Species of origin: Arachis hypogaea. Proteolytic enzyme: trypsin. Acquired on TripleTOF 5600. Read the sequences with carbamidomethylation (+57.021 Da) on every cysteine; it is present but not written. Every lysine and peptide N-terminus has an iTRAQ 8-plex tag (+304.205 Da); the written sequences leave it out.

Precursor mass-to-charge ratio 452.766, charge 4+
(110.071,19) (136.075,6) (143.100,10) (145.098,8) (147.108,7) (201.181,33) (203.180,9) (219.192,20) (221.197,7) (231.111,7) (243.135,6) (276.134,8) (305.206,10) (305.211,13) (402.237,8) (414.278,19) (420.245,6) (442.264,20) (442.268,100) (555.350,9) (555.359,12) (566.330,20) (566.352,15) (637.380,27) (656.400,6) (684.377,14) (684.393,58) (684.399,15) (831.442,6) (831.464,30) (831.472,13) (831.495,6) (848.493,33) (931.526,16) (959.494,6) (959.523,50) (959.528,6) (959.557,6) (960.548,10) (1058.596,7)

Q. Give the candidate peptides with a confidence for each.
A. HIEFQVLADK
Estimated confidence: 99%

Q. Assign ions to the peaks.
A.
b1	442.268
b5	959.523
b4	831.464
y3	637.380
immonium H	110.071
a1	414.278
a5	931.526
b3	684.399
y2	566.352
intact tag	305.211
b2	555.359
internal FQ	276.134
b6	1058.596
a3	656.400
internal IE	243.135

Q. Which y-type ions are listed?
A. y2 and y3.

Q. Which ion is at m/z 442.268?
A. The signal at m/z 442.268 is annotated b1: the first residue (H), charge 1+.

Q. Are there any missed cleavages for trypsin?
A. No, none.